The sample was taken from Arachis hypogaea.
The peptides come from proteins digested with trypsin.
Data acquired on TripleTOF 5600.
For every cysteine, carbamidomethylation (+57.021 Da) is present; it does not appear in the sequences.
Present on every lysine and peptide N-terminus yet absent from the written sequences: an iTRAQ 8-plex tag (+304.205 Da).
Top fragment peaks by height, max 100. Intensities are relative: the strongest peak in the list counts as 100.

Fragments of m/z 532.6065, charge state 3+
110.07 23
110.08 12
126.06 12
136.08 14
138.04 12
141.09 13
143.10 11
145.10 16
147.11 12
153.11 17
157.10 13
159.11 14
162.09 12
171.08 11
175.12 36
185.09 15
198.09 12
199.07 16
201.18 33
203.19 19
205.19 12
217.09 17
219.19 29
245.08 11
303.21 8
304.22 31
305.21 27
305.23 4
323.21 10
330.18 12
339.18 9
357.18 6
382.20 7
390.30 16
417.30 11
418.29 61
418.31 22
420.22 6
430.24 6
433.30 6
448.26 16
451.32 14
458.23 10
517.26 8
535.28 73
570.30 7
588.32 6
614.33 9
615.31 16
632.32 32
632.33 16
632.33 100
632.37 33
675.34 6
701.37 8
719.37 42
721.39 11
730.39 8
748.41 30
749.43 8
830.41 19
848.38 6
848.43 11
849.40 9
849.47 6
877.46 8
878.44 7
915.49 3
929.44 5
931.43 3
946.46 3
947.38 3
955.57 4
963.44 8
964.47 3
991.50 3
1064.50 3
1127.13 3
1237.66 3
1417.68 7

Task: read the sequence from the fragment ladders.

Neutral precursor mass: 1594.798 Da, from m/z 532.6065 at charge 3+.

For the y series, read from the C-terminus and start from water plus a proton (19.018):
y1 175.12: +156.10 = R
y ion 448.26: +273.14 = residues not identified by this step
y ion 535.28: +87.02 = S
y ion 632.33: +97.05 = P
y ion 719.37: +87.04 = S
y ion 963.44: +244.07 = a gap, perhaps D + E, or M(+15.99) + P
y ion 1064.50: +101.06 = T
From the end of the y ladder to the whole peptide (MH+): 531.30 = residues not identified by this step

Reading the b ions from the N-terminus, with a proton (1.007) as the start:
b1 418.29: +417.28 = L/I with the terminal +304.21
b ion 748.41: +330.12 = residues not identified by this step
b ion 877.46: +129.05 = E

Between the cleavages of b 418.29 and y 1064.50, by the precursor mass: 114.02 = N
Between the cleavages of b 748.41 and y 963.44, by the precursor mass: 115.04 = D

Result: LNTDESPS[273.14]R, incomplete where a mass is shown. I and L are not distinguished.

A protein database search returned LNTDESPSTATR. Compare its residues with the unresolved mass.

- TAT: calculated 273.132, observed 273.14
The whole peptide comes to 1594.811 Da, against 1594.798 measured.

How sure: almost certain
Fragment matches: y6 632.33 | y5 535.28 | b1 418.29 | y7 719.37 | y1 175.12 | b4 748.41 | y8-H2O 830.41 | y4 448.26 | y6-NH3 615.31 | a1 390.30 | y3-NH3 330.18 | y6-H2O 614.33 | y5-H2O 517.26 | b5 877.46 | y7-H2O 701.37 | b4-H2O 730.39 | y9 963.44 | a5 849.47 | y4-H2O 430.24 | y10 1064.50